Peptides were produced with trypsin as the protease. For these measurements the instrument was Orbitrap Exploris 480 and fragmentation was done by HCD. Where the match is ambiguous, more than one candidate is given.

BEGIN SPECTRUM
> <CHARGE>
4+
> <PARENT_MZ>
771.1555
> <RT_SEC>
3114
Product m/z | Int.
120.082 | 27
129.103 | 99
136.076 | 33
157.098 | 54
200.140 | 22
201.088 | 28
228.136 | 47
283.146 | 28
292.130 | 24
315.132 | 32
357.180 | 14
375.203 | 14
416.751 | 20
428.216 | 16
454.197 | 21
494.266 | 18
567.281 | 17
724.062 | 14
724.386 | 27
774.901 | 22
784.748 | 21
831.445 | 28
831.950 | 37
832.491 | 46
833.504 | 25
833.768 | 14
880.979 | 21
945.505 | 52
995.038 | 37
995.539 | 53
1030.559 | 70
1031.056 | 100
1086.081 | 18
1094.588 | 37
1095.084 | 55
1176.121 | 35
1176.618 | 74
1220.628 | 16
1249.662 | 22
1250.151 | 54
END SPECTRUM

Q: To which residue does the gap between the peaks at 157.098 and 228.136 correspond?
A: The gap is 71.038, which matches alanine (A), residue mass 71.037.

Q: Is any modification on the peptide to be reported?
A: No, none to report.

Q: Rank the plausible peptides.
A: GVAENLFYQAVEVLAEKSGEDPLKAFEK
Assignment confidence: 99%
Other contenders: none

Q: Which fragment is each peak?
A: y19(2+) 13C (1031.056), a2 (129.103), y21(2+) 13C (1176.618), y19(2+) (1030.559), y20(2+) 13C (1095.084), b2 (157.098), y18(2+) 13C (995.539), y17(2+) (945.505), b3 (228.136), y7 (832.491), y15(2+) 13C (831.950), y18(2+) (995.038), y20(2+) (1094.588), y21(2+) (1176.121), immonium Y (136.076), int(AEN) (315.132), int(AE) (201.088), y15(2+) (831.445), immonium F (120.082), int(YQ) (292.130), y22(2+) (1249.662), y14(2+) (774.901), a3 (200.140), y16(2+) (880.979), b5-17 (454.197), y7(2+) (416.751), y20-17(2+) (1086.081), y4 (494.266), b6-17 (567.281), y11 (1220.628), int(AENL) (428.216), int(NLF) (375.203), b4 (357.180)